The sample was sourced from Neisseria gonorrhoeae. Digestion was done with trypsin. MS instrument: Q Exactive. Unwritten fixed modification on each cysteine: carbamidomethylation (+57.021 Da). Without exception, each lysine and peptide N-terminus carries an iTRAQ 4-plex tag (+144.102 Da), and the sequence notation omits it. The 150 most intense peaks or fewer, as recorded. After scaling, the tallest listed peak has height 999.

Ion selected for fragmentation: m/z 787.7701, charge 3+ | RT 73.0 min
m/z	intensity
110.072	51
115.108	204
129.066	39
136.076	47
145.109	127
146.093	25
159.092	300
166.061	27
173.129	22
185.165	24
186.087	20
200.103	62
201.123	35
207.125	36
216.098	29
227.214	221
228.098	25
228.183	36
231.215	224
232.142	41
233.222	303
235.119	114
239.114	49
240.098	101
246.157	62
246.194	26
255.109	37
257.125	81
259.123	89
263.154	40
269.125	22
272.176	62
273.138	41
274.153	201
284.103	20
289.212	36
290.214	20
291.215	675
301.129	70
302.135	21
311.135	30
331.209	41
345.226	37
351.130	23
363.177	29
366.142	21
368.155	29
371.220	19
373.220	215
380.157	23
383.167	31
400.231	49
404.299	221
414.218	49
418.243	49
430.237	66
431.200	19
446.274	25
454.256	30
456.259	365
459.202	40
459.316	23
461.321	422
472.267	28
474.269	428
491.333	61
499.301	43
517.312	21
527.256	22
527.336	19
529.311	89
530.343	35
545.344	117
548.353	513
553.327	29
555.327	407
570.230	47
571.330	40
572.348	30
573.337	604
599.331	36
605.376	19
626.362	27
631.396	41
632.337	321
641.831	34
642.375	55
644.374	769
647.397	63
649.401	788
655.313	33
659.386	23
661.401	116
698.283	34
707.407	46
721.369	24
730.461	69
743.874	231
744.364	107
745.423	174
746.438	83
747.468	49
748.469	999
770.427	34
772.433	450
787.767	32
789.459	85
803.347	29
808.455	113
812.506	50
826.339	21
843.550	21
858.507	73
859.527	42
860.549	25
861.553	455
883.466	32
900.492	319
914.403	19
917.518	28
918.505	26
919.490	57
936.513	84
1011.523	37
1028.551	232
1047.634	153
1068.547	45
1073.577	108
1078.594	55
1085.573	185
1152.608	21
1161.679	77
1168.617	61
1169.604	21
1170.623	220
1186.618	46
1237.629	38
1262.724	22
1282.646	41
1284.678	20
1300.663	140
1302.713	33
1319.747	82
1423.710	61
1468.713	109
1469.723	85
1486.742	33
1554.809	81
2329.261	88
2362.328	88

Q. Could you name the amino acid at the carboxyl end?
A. The residue is lysine (K).

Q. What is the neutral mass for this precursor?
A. 2360.288 Da, from (m/z − 1.00728) × 3.

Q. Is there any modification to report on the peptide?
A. No reportable modification.

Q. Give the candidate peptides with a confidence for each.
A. SVSVDLIYGLPHQTSESIK
Chance of being right: 99%

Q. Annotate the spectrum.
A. immonium H (110.072) | reporter (115.108) | immonium Y (136.076) | whole tag (145.109) | b1 (232.142) | y1 (291.215) | b2 (331.209) | b3-H2O (400.231) | y2 (404.299) | b3 (418.243) | y3 (491.333) | b4-H2O (499.301) | b4 (517.312) | b5 (632.337) | y5 (707.407) | b6 (745.423) | p+++ (787.767) | y6 (808.455) | b7 (858.507) | y7-H2O (918.505) | y7-NH3 (919.490) | y7 (936.513) | y8 (1073.577) | b9 (1078.594) | y9-H2O (1152.608) | y9 (1170.623)

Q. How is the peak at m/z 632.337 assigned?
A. The signal at m/z 632.337 is annotated b5: the first 5 residues (SVSVD), charge 1+.

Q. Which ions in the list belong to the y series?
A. y1, y2, y3, y5, y6, y7, y8 and y9.

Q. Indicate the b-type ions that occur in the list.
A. b1, b2, b3, b4, b5, b6, b7 and b9.